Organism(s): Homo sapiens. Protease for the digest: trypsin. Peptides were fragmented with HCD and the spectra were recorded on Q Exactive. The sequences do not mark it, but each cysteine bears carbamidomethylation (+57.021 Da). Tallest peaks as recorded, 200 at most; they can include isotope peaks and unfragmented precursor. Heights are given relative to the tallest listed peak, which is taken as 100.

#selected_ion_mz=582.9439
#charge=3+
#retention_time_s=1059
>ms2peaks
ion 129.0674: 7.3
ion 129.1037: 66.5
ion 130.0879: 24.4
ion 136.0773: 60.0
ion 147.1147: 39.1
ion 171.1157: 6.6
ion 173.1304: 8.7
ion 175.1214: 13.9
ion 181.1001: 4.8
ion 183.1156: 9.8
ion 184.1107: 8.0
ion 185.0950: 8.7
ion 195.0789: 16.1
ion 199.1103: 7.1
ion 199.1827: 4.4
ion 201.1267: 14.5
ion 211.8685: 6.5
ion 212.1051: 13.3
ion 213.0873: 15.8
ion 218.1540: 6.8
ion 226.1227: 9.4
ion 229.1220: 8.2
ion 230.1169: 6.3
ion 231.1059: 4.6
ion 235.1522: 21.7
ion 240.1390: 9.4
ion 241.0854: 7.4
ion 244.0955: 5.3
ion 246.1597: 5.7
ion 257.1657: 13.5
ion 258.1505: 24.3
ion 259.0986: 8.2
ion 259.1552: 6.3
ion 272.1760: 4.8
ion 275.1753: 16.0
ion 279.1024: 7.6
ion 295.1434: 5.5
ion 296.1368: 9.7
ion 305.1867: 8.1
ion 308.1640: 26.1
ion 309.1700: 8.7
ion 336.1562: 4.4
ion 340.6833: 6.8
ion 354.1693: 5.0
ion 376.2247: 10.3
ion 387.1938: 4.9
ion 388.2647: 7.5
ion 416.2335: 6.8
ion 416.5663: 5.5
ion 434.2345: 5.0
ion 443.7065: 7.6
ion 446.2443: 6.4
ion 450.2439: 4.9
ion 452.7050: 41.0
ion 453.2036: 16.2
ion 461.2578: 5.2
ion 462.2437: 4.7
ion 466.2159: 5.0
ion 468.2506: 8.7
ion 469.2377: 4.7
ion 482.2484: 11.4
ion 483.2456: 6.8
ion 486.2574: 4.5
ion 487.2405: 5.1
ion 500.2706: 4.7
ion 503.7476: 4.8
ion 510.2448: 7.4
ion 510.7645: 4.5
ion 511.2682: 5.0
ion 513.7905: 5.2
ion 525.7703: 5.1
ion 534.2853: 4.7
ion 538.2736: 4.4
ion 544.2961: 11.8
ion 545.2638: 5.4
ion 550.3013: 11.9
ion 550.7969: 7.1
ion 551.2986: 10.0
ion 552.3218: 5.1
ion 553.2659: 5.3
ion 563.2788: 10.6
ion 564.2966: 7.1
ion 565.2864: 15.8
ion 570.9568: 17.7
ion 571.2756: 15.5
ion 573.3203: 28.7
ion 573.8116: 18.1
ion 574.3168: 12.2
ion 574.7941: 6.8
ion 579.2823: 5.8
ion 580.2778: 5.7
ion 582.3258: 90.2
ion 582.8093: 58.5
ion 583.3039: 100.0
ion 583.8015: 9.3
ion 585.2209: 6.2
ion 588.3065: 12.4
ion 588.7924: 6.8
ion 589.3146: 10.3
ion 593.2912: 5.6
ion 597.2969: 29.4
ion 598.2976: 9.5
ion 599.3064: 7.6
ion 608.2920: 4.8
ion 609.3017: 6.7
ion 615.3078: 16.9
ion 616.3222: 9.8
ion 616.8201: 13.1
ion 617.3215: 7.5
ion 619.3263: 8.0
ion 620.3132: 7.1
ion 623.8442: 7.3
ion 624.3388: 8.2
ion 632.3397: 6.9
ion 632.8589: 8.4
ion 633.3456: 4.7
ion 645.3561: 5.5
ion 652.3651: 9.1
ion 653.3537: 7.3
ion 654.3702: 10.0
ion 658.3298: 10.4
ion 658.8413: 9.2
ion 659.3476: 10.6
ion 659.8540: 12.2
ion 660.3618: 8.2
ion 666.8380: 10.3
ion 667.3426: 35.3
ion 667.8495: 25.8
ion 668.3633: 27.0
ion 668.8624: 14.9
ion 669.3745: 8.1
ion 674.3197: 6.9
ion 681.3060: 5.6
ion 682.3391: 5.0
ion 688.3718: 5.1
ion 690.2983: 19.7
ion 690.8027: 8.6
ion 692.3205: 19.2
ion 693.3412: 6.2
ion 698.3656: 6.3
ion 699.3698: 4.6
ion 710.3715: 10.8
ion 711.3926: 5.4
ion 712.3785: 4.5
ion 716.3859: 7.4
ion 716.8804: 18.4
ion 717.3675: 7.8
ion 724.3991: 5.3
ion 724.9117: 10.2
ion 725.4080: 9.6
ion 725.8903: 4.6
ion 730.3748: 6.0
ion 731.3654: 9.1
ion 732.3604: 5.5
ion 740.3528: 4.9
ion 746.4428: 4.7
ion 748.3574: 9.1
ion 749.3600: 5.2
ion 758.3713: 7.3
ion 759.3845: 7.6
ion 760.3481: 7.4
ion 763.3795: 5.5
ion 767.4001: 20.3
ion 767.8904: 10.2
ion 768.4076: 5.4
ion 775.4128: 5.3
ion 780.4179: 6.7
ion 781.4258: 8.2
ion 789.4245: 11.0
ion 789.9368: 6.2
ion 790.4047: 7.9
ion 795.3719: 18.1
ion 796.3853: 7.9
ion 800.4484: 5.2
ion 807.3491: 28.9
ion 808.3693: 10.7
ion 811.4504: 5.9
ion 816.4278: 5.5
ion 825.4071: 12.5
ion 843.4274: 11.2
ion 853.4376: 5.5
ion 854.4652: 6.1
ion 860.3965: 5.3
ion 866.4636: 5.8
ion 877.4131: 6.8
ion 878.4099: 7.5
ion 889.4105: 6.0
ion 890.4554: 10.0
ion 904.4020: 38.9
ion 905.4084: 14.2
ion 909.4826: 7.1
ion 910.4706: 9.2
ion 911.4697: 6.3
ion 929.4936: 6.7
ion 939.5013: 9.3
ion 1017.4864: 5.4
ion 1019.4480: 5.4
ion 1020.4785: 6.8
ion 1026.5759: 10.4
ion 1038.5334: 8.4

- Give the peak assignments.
  147.1147: y1 +K
218.1540: y2 +A
305.1867: y3 +S
434.2345: y4 +E
563.2788: y5 +E
692.3205: y6 +E
807.3491: y7 +D
904.4020: y8 +P
452.7050: y8++
229.1220: b2 +EV
615.3078: b5 +KEE
843.4274: b7 +ID
129.1037: y1-H2O
130.0879: y1-NH3
545.2638: y5-H2O
468.2506: b4-H2O
469.2377: b4-NH3
597.2969: b5-H2O
825.4071: b7-H2O
201.1267: a2
387.1938: int KEE
453.2036: y8++ M+1
598.2976: b5-H2O M+1
599.3064: b5-H2O M+2
905.4084: y8 M+1

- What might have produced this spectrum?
  EVKEEIDPDEEESAK
Probability: 0.99